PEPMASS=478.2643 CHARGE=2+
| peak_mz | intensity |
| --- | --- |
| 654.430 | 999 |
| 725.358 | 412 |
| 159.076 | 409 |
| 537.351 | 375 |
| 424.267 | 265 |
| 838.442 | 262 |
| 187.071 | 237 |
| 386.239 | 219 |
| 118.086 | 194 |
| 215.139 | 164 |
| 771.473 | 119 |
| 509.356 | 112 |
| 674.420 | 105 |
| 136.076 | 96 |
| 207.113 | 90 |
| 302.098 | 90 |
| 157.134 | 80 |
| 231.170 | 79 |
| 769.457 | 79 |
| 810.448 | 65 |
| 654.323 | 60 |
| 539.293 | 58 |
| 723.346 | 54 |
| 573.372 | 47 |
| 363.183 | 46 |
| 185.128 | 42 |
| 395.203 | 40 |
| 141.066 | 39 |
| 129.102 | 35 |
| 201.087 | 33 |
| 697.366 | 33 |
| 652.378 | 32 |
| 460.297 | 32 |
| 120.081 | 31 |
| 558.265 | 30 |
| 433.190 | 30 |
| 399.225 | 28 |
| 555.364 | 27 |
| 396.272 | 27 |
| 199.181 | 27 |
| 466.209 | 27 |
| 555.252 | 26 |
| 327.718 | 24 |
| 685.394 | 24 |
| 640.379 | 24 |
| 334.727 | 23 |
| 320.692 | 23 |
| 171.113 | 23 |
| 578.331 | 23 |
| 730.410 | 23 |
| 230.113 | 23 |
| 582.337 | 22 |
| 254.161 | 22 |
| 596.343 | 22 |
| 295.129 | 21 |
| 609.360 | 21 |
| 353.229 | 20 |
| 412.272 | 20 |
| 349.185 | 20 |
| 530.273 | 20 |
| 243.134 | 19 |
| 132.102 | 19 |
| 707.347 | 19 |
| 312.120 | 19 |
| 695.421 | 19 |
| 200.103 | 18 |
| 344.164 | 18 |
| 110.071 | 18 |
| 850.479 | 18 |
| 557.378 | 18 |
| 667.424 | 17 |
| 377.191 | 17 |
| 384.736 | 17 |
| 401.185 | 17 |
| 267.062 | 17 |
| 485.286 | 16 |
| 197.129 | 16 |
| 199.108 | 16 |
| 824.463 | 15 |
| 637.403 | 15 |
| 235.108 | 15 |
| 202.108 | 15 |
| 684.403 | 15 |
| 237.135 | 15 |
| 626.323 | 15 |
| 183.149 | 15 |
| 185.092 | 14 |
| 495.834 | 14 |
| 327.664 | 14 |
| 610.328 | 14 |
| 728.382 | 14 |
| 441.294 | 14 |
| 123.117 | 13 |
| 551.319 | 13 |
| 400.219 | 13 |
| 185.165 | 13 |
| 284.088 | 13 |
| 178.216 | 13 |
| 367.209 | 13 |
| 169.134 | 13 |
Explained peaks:
mz,ion
118.09,y1 +V
231.17,y2 +L
557.38,y5 +RVA
654.43,y6 +P
327.72,y6²⁺
769.46,y7 +D
187.07,b2 +DA
302.10,b3 +D
555.25,b5 +PR
654.32,b6 +V
327.66,b6²⁺
725.36,b7 +A
363.18,b7²⁺
838.44,b8 +L
637.40,y6-NH3
284.09,b3-H2O
707.35,b7-H2O
159.08,a2
626.32,a6
697.37,a7
810.45,a8
157.13,int AL-CO
171.11,int VA
185.13,int AL
254.16,int PR
353.23,int PRV
424.27,int PRVA
537.35,int PRVAL
Proposed peptide: DADPRVALV
Estimated probability: 0.99
Runners-up: none in contention
PTMs: none; Chemical formula: C41H70N12O14; Calculated mass: 954.5134 Da; Mass error: +0.6 ppm; Bond coverage: 7 of 8; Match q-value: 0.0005; Taxon: Homo sapiens; Observed mass: 954.514 Da; Residues whose order the peaks leave open: D1-A2

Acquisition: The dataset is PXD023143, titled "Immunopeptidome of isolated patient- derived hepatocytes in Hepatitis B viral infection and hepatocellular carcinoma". The sample was prepared from Homo sapiens. The analysis was done without digesting the sample with a protease. Precursors were fragmented using HCD; instrument: Orbitrap Fusion Lumos.